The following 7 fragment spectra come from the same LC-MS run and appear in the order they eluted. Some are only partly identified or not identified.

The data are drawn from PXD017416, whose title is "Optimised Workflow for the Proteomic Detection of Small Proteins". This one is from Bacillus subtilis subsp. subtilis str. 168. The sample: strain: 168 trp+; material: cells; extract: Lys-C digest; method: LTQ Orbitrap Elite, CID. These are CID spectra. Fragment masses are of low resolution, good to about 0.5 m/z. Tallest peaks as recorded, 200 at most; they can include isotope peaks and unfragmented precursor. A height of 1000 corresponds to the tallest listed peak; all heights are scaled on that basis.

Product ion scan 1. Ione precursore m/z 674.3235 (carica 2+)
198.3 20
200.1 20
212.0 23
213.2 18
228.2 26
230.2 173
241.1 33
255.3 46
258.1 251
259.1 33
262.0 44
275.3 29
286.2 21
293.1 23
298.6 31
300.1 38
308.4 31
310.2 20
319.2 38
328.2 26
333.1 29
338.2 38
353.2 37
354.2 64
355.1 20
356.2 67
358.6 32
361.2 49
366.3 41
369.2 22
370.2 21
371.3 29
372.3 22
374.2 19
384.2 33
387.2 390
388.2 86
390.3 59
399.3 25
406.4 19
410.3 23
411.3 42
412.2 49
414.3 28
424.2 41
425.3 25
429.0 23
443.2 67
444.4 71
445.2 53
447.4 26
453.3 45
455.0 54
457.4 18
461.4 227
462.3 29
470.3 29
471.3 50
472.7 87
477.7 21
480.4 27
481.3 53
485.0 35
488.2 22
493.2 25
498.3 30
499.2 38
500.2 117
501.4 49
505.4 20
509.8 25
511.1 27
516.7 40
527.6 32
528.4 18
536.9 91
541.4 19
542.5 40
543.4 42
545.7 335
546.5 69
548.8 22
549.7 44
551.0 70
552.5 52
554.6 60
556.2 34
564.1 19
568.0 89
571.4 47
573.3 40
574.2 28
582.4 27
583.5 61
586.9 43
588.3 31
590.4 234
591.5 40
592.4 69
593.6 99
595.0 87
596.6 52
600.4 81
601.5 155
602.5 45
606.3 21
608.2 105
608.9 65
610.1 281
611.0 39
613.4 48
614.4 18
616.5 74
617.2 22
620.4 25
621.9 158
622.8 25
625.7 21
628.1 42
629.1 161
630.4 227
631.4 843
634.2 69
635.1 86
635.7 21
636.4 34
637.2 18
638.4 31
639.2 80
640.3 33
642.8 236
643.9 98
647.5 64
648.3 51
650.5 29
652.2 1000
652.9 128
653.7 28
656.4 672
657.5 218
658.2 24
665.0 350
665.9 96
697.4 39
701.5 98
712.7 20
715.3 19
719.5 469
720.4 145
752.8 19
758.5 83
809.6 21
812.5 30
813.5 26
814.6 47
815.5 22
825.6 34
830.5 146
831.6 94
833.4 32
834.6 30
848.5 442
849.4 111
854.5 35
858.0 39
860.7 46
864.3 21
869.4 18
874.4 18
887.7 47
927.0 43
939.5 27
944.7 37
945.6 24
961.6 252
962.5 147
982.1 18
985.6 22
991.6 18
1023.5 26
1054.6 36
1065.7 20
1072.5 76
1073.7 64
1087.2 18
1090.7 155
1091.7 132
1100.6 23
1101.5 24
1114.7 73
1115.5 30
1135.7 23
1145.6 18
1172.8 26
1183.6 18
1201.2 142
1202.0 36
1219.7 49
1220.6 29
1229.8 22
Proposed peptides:
1. (+57.02)-AEEIEEEARSK: 90%
Monoisotopic mass: 1346.6314 Da
Intensity explained: 32%
Explained peaks: a2 230.2; b2 258.1; b3-H2O 369.2; b3 387.2; b3 M+1 388.2; y3 390.3; y4 461.4; y4 M+1 462.3; b4 500.2; b4 M+1 501.4; y9++ 545.7; y5 590.4; y5 M+1 591.5; b5 629.1; parent-H2O++ 665.0; y6-H2O 701.5; y6 719.5; y6 M+1 720.4; b6 758.5; y7-H2O 830.5; y7-H2O M+1 831.6; y7 848.5; y7 M+1 849.4; y8 961.6; y8 M+1 962.5; y9 1090.7; y9 M+1 1091.7; y10 1219.7; y10 M+1 1220.6

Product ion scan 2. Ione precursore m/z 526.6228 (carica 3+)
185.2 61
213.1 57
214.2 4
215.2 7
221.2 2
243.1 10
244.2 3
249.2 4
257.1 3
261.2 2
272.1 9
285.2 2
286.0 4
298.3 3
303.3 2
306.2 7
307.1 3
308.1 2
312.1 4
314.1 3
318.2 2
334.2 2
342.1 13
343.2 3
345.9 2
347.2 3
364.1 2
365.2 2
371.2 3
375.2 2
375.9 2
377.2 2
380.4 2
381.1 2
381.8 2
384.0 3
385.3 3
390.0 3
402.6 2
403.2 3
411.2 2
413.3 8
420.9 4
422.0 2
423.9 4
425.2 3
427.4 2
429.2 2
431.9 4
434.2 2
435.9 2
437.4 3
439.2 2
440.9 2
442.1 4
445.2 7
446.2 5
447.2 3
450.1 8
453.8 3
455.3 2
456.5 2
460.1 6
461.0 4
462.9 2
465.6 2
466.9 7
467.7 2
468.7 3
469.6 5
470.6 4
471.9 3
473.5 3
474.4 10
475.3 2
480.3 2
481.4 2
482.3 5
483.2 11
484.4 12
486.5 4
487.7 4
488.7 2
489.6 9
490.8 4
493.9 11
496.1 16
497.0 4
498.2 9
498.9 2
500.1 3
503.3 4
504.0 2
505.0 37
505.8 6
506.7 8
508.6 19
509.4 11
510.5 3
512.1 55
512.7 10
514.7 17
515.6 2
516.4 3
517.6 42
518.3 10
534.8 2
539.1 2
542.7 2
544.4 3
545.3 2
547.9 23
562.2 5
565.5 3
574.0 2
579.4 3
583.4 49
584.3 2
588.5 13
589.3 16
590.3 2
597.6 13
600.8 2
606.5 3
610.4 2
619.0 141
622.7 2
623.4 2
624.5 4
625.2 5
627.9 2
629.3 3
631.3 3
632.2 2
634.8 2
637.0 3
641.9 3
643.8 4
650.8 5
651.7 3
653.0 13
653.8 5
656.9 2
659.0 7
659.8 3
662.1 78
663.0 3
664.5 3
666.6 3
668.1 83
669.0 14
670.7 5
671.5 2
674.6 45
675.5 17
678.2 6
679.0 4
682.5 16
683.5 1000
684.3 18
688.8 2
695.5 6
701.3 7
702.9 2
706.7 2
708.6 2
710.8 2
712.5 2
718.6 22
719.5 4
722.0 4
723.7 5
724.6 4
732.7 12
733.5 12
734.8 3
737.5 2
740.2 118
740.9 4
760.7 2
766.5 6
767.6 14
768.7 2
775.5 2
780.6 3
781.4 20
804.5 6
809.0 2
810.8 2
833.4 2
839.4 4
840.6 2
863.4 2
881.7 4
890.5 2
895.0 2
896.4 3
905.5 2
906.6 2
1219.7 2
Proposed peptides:
1. VLEAAVEK(+43.01)AYKGEK: 25%
2. VLEAAVEKAYK(+43.01)GEK: 10%
3. another sequence or form: 65%
Too few site-determining ions to place the modification firmly.
Explained peaks, taking the likeliest candidate: a2 185.2; b2 213.1; y9++ 547.9; y11++ 619.0; y12++ 683.5; y13++ 740.2

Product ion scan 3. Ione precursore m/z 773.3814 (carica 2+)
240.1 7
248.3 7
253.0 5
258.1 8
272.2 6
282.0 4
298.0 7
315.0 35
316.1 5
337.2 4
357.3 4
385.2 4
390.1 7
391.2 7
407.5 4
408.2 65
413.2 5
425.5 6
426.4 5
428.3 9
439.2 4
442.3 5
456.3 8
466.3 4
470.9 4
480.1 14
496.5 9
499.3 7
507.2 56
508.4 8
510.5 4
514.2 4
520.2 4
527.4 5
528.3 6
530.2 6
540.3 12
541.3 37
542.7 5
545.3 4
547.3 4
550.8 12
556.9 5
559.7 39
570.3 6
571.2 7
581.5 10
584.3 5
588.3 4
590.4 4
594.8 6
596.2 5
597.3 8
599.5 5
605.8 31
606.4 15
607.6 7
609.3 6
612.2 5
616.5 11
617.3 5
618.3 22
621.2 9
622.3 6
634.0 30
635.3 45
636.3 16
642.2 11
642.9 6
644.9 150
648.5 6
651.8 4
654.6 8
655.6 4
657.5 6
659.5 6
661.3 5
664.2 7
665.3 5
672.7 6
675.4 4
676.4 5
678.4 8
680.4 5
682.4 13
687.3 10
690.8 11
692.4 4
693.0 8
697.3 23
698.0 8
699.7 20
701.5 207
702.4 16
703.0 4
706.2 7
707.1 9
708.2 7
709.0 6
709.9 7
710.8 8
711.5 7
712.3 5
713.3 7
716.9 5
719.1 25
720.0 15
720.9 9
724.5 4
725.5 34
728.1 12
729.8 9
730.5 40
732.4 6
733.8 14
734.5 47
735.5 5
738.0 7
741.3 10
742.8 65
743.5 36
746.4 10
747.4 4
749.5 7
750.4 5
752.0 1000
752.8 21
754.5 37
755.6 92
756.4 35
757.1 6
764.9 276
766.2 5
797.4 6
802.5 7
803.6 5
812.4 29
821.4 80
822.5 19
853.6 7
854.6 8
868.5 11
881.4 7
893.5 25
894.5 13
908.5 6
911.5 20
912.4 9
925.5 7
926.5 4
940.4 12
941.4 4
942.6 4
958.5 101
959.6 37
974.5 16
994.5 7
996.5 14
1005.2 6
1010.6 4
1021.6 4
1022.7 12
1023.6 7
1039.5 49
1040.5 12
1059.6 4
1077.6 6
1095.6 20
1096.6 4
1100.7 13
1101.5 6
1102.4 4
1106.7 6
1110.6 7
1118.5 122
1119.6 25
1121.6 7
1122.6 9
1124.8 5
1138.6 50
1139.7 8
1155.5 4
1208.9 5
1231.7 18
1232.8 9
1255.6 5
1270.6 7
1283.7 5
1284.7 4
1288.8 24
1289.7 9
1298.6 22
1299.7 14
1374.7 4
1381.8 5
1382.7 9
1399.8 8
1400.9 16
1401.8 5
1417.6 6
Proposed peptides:
1. (+43.01)-TIGLC(+57.02)HSVQVC(+57.02)TK: 90%
Monoisotopic mass: 1544.7439 Da
Intensity explained: 33%
Explained peaks: y3 408.2; y4 507.2; y4 M+1 508.4; y9++ 559.7; y5-NH3 618.3; y5 635.3; y5 M+1 636.3; y11++ 644.9; a6 697.3; y12++ 701.5; b6 725.5; y6 734.5; y6 M+1 735.5; b7 812.4; y7 821.4; y7 M+1 822.5; b8-H2O 893.5; b8-H2O M+1 894.5; b8 911.5; b8 M+1 912.4; y8 958.5; y8 M+1 959.6; b9 1039.5; b9 M+1 1040.5; y9 1118.5; y9 M+1 1119.6; b10 1138.6; b10 M+1 1139.7; y11 1288.8; y11 M+1 1289.7; b11 1298.6; b11 M+1 1299.7

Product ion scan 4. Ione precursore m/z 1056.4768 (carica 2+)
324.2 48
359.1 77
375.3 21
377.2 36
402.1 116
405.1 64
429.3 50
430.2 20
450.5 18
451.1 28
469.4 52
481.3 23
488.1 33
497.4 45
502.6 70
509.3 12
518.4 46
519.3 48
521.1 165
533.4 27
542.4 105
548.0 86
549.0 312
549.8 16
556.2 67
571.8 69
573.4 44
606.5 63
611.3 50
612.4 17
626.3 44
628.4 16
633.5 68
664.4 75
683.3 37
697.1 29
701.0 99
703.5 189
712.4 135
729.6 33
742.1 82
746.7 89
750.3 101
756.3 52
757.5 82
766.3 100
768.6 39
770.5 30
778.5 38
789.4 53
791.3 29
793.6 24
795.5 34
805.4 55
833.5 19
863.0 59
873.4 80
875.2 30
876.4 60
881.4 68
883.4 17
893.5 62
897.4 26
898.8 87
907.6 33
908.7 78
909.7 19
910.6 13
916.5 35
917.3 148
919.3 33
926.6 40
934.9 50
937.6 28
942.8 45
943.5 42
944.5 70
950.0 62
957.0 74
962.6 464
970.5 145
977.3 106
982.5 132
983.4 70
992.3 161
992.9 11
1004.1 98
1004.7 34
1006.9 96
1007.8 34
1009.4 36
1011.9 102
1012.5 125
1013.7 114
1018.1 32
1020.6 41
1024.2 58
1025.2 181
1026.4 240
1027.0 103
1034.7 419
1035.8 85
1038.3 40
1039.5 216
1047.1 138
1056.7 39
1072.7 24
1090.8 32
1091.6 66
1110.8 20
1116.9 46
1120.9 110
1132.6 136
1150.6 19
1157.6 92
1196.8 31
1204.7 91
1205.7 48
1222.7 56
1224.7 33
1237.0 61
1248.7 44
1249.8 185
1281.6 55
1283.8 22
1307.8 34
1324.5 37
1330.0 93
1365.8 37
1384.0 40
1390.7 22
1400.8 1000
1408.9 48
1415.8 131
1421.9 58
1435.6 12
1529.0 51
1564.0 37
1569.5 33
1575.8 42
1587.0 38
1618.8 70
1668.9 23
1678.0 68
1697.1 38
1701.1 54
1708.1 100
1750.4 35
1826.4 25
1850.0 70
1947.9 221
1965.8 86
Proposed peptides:
1. (+43.01)-ENDFYPVNQSEIEEVEK: 85%
2. another sequence or form: 15%
Monoisotopic mass: 2110.9331 Da
Intensity explained: 27%
Explained peaks: y3 375.3; b3 402.1; b4 549.0; y5 633.5; y12++ 701.0; b5 712.4; y6 746.7; b6-H2O 791.3; y8-H2O 944.5; y8 962.6; y16++ 970.5; y9-H2O 1072.7; b9-H2O 1132.6; b9 1150.6; y10 1204.7; y10 M+1 1205.7; y12 1400.8; b16-H2O 1947.9; b16 1965.8

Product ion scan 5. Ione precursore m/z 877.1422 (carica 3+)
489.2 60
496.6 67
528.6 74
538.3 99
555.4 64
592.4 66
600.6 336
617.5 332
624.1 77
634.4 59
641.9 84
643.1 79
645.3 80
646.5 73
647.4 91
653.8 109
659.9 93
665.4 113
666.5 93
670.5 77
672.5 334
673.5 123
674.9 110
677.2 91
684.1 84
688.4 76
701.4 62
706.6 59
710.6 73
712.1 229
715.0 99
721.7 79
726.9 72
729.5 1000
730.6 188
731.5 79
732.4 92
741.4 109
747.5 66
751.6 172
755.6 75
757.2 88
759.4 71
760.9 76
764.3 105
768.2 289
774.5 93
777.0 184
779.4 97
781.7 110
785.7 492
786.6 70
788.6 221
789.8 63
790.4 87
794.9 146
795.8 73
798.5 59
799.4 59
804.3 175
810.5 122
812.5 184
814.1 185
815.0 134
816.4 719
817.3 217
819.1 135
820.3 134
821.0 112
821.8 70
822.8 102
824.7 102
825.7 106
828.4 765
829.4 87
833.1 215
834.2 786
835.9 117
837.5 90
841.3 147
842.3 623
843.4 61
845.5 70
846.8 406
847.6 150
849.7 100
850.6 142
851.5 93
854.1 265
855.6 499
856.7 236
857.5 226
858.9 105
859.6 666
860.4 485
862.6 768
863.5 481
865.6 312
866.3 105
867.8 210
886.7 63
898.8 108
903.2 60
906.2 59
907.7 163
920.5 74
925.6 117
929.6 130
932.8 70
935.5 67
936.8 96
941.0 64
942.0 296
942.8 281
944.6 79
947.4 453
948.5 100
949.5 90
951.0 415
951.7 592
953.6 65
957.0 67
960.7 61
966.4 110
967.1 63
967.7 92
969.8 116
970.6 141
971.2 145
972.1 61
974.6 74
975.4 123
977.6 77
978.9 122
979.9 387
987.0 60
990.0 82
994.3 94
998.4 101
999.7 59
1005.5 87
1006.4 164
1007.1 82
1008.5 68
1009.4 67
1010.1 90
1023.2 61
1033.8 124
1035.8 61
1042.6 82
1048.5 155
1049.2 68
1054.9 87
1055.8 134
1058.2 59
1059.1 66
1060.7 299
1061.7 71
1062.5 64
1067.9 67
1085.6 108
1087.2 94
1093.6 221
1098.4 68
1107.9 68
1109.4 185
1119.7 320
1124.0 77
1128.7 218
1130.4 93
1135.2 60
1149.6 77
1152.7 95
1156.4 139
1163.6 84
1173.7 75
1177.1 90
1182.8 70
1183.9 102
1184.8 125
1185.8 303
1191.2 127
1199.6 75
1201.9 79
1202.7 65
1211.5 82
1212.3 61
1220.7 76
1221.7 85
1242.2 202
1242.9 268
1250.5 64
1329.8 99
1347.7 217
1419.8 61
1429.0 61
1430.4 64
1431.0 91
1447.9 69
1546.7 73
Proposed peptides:
1. RYILAPK(+43.01)GIQVGTEIMSGPEADIK: 70%
2. (+43.01)-RYILAPKGIQVGTEIMSGPEADIK: 10%
3. another sequence or form: 20%
Too few site-determining ions to place the modification firmly.
Explained peaks, taking the likeliest candidate: b5 617.5; y6 672.5; y6 M+1 673.5; y7 729.5; y7 M+1 730.6; b14++ 785.7; y8-H2O 798.5; y8 816.4; y8 M+1 817.3; b15++ 842.3; b16++ 907.7; y9 947.4; y9 M+1 948.5; b17++ 951.0; b18++ 979.9; y19++ 1007.1; y20++ or y10-H2O 1042.6; b9 1055.8; y10 1060.7; y10 M+1 1061.7; b10 1183.9; b22++ 1185.8; b23++ 1242.2; y13 1347.7

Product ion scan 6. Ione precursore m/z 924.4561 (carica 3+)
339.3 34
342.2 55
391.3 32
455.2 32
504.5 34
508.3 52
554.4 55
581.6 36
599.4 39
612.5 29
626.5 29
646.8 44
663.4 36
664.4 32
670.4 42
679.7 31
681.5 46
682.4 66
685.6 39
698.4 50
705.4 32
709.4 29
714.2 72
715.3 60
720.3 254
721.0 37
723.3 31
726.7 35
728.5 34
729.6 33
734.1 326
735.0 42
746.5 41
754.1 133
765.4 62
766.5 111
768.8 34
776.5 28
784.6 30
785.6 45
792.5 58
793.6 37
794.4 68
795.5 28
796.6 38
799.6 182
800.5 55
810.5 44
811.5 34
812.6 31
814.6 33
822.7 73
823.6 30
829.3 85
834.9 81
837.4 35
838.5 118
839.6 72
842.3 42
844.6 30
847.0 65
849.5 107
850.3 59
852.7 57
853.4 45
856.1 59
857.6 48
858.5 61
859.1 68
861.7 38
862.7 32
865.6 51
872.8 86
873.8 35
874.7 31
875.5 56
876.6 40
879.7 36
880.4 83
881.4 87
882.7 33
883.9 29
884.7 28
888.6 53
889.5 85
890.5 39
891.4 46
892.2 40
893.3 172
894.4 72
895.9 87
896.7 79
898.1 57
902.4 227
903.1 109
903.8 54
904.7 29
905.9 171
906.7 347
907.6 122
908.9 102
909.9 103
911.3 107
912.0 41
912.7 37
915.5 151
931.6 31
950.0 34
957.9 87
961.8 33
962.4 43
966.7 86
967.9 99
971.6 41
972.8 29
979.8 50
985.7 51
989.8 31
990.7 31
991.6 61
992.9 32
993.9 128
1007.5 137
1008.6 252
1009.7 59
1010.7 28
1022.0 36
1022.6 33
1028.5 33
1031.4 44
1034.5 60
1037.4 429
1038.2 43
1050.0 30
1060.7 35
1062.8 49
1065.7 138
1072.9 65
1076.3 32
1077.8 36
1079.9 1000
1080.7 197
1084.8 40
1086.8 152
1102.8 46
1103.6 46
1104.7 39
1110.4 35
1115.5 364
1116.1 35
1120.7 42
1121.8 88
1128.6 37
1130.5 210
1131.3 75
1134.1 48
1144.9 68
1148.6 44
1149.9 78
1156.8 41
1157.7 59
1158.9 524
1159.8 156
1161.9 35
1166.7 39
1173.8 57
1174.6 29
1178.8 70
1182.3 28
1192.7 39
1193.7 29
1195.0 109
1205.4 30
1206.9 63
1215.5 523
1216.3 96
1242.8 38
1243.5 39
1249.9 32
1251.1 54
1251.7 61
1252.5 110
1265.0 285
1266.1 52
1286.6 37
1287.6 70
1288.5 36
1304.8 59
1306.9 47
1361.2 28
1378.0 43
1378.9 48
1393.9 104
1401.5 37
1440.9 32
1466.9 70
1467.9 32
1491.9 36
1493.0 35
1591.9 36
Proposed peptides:
1. NQVLSGVSFQLMPGEVHALMGEN(+0.98)GAGK: 85%
2. another sequence or form: 15%
Monoisotopic mass: 2770.3418 Da
Intensity explained: 19%
Explained peaks: b3 342.2; b4 455.2; b6 599.4; b7 698.4; y15++ 734.1; b16-H2O++ 834.9; b9-NH3 915.5; y19++ 993.9; y20++ 1037.4; y22++ 1115.5; y23++ 1158.9; y24++ 1215.5; y25++ 1265.0

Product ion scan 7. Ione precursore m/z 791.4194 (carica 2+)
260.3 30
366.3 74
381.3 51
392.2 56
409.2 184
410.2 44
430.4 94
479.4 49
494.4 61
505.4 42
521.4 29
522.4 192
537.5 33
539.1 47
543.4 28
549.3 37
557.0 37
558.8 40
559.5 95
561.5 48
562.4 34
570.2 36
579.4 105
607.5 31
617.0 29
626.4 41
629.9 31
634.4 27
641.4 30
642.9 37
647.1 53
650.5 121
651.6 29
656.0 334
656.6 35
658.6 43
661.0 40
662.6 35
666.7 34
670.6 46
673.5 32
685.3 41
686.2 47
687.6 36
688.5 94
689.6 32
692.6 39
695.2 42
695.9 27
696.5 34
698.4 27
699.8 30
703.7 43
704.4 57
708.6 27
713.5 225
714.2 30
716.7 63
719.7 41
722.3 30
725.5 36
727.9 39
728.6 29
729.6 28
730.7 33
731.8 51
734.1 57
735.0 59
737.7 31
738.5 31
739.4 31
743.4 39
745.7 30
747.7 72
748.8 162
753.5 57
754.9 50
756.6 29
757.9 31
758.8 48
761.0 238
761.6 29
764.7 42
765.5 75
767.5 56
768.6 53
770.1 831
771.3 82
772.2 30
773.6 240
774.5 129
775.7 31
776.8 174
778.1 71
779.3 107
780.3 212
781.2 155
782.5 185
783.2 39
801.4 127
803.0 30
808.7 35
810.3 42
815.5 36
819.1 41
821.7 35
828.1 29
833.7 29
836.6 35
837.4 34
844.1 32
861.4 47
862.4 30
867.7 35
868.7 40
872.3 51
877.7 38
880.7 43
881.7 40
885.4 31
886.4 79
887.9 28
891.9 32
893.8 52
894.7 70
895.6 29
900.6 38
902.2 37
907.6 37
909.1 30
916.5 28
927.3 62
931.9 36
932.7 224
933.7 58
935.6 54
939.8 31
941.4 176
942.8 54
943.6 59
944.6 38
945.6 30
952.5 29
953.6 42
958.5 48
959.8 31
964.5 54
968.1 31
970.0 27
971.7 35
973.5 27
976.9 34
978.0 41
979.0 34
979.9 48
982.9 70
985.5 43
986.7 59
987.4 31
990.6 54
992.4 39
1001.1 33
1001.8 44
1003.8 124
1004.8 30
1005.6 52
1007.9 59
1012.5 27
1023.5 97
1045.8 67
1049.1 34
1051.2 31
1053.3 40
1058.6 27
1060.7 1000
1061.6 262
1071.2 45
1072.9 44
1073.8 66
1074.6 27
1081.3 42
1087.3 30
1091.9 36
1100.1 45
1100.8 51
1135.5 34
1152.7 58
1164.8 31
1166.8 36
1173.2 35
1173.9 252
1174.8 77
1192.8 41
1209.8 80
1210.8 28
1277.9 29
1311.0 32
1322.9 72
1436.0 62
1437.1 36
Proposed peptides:
1. (+43.01)-LDHLGAMLEEGILK: 85%
2. another sequence or form: 15%
Monoisotopic mass: 1580.8232 Da
Intensity explained: 33%
Explained peaks: y2 260.3; a3 381.3; b3 409.2; b3 M+1 410.2; y4 430.4; b4 522.4; y5 559.5; b5 579.4; b6 650.5; b6 M+1 651.6; y12++ 656.0; y6 688.5; y6 M+1 689.6; y13++ 713.5; parent-H2O++ 782.5; y7 801.4; b8 894.7; b8 M+1 895.6; y8 932.7; y8 M+1 933.7; y9 1003.8; y9 M+1 1004.8; b9-H2O 1005.6; b9 1023.5; y10 1060.7; y10 M+1 1061.6; b10 1152.7; y11 1173.9; y11 M+1 1174.8; b11 1209.8; b11 M+1 1210.8